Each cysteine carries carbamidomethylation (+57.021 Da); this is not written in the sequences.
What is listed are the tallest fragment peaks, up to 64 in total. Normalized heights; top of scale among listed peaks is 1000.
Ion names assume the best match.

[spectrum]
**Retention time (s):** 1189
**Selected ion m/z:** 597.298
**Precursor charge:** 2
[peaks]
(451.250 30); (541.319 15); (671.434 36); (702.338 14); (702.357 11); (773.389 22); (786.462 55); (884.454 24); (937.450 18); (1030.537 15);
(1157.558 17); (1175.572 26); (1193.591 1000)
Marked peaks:
ion	m/z
y5	671.434
y6 +D	786.462
y7^2+ +D	451.250
y8 +E	1030.537
y4-NH3	541.319
y7-NH3	884.454
parent	1193.591
Best candidate: YEDDLNLRR
Estimated confidence: 0.90
Other possibilities: none
Modifications: none; Chemical formula: C50H80N16O18; Calculated mass: 1192.5836 Da; Bonds covered: 4 of 8; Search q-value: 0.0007; Taxon: Caulobacter vibrioides; Residues whose order the peaks leave open: L5-R9

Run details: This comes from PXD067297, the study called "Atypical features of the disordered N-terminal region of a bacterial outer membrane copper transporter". The sample comes from Caulobacter vibrioides NA1000. Sample details: strain: NA1000; medium: PYE. Digestion was done with trypsin. Run on timsTOF Pro.